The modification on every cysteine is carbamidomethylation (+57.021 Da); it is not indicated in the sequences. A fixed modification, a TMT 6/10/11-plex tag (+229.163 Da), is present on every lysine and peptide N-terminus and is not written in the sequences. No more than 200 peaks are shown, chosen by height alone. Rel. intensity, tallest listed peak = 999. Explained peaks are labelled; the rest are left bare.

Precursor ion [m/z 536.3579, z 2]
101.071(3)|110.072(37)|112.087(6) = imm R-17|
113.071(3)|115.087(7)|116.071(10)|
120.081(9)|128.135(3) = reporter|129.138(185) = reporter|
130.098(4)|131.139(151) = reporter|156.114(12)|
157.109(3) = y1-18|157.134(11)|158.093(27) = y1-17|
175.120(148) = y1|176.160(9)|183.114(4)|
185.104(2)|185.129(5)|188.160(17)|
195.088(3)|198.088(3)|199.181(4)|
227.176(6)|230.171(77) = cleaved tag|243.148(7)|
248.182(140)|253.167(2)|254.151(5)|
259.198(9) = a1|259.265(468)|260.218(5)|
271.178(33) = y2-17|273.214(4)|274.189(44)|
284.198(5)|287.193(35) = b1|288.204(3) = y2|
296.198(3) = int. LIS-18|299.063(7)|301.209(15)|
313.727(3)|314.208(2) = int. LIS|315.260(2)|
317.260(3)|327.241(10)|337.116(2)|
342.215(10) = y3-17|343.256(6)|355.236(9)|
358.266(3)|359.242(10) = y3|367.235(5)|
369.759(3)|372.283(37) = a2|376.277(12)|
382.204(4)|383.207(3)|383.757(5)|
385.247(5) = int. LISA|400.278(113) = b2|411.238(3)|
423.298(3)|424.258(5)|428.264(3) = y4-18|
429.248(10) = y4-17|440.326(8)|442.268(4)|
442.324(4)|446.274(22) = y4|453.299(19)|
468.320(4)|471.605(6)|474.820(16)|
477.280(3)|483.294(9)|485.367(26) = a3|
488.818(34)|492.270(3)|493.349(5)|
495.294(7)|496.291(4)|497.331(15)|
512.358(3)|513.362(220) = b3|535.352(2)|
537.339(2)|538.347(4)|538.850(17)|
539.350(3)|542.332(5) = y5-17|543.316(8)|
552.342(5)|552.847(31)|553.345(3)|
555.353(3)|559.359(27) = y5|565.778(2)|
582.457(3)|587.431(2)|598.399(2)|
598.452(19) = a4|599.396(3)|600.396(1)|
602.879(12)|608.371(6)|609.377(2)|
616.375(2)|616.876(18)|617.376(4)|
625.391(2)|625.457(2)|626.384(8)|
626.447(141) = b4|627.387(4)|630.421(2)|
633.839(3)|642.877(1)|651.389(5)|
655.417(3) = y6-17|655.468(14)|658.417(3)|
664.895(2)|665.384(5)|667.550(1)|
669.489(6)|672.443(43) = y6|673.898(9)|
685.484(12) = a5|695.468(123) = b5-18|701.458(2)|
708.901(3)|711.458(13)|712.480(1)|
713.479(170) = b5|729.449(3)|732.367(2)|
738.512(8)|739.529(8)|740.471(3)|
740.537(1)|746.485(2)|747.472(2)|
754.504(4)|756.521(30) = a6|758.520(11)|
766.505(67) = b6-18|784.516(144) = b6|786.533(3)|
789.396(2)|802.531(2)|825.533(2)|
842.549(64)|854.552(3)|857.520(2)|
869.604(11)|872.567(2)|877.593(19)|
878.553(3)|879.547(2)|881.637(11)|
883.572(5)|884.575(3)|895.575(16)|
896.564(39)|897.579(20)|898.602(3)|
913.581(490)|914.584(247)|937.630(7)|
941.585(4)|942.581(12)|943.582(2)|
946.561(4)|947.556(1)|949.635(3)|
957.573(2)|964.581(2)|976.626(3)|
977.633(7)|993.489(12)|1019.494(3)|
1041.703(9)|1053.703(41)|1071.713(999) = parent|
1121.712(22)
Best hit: GLLISAIR (high)
Modified residues: only the fixed ones
Formula: C46[13C]4H91N12[15N]O12
Calculated monoisotopic mass: 1070.7015 Da
Matched intensity: 55%
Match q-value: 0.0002
Protein: Pyruvate dehydrogenase E1 component subunit beta (pdhB, P21882)
Position in protein: 156-163
Species: Bacillus subtilis
Measured neutral mass: 1070.701 Da
Order not shown by the fragments: none

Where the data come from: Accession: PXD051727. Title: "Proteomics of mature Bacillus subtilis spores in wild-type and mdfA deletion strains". Biological source: Bacillus subtilis PY79. Sample conditions: strain: PY79; material: mature spores; extract: high pH reversed-phase peptide fraction; fraction: 8. The protease here was trypsin. Spectrometer: Orbitrap Fusion.